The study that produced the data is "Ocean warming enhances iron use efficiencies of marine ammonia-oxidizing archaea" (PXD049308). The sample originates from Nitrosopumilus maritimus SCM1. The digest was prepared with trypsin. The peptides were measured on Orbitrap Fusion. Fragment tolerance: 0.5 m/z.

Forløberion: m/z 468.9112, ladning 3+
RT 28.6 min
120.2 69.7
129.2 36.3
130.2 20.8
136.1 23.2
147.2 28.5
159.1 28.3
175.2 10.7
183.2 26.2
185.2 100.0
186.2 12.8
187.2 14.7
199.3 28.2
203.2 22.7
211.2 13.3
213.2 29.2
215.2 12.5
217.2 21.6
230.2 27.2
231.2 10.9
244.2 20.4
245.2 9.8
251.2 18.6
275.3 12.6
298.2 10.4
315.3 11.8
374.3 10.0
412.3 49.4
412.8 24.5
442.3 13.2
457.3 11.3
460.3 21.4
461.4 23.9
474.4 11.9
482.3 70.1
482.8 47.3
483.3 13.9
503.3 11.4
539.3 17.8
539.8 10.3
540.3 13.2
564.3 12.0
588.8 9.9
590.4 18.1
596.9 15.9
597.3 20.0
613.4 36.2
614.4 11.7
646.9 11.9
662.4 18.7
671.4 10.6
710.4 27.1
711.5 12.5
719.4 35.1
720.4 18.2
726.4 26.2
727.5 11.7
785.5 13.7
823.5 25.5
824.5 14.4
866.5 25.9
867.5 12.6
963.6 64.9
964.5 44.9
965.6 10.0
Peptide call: LVDNPFEEWKK (prob. 0.99)
Elemental formula: C66H97N15O19
Monoisotopic mass: 1403.7085 Da
Error: +2.3 ppm
Explained intensity: 45%
Species: Nitrosopumilus maritimus
Labelled peaks: y1 147.2 | y2 275.3 | y3 461.4 | y4 590.4 | y5 719.4 | y6 866.5 | y7 963.6 | y7(2+) 482.3 | y9(2+) 596.9 | b2 213.2 | b4 442.3 | y1-18 129.2 | a2 185.2 | b5 or y8(2+) 539.3 | immonium F 120.2 | immonium W 159.1 | y5 13C 720.4 | y6 13C 867.5 | y7 13C 964.5